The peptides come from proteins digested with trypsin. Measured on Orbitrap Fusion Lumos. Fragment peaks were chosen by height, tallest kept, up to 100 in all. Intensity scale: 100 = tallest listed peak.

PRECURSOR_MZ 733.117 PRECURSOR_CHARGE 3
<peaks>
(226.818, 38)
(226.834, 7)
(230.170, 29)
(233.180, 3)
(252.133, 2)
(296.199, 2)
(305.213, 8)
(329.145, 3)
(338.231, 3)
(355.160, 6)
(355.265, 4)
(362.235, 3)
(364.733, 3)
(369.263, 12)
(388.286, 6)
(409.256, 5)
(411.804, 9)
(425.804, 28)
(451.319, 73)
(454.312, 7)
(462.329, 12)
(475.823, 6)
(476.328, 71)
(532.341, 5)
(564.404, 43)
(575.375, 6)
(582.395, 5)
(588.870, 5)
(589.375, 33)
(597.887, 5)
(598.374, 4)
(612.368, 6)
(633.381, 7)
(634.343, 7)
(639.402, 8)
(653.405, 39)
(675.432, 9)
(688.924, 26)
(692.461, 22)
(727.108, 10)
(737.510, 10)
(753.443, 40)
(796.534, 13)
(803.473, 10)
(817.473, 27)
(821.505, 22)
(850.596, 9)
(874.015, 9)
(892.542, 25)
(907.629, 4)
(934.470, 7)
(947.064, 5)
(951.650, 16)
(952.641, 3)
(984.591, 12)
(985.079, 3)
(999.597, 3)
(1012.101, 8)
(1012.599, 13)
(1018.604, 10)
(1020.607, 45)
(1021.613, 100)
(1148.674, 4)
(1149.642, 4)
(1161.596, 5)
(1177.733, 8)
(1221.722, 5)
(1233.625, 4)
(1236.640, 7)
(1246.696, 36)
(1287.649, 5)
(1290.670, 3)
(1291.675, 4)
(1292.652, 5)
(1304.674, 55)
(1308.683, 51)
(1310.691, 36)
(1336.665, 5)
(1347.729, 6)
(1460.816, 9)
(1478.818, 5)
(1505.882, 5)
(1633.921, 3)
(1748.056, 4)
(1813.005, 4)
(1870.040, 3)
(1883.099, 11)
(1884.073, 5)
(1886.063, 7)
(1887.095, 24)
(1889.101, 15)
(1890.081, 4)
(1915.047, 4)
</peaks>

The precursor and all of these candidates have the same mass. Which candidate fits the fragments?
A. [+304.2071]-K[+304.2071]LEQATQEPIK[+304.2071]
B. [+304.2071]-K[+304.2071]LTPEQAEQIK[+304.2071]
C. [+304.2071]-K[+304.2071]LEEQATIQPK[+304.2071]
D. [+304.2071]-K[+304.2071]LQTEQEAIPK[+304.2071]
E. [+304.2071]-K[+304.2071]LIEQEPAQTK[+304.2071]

Answer B: [+304.2071]-K[+304.2071]LTPEQAEQIK[+304.2071]. A count of matched b and y ions gives 11 for A, 23 for B, 8 for C, 8 for D and 8 for E.

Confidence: near certain, 99%
Assignments: 305.21 (intact tag), 329.15 (internal EQA), 355.16 (internal PEQ), 369.26 (b1++), 425.80 (b2++), 451.32 (y1), 476.33 (b3++), 564.40 (y2), 589.38 (b5++), 653.41 (b6++), 675.43 (y3-NH3), 688.92 (b7++), 692.46 (y3), 727.11 (parent-H2O+++), 737.51 (b1), 753.44 (b8++), 817.47 (b9++), 821.51 (y4), 850.60 (b2), 874.02 (b10++), 892.54 (y5), 951.65 (b3), 1020.61 (y6), 1149.64 (y7), 1177.73 (b5), 1246.70 (y8), 1460.82 (y10), 1505.88 (b8)